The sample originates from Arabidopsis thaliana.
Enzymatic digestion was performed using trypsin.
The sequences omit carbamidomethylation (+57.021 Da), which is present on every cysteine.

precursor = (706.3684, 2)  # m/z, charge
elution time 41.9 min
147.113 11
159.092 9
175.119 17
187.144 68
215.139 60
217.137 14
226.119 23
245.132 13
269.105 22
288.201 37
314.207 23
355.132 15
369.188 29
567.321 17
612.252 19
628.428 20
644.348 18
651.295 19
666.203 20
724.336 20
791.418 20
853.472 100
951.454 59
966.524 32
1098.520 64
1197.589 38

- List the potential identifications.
  TIVFCTSVTDLR (confidence 99%)

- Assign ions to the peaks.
  y1 = 175.12 | y2 = 288.20 | y7 = 791.42 | y8 = 951.45 | y9 = 1098.52 | y10 = 1197.59 | b2 = 215.14 | b3 = 314.21 | a2 = 187.14

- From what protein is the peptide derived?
  DEAD-box ATP-dependent RNA helicase 13 (RH13, Q93Y39), residues 505 to 516 (not unique: other genes encoding it, 2).

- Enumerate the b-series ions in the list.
  b2 and b3.

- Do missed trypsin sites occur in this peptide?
  Missed cleavages: none.

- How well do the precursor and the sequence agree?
  The calculated m/z is 706.3661, so the error is +3.2 ppm.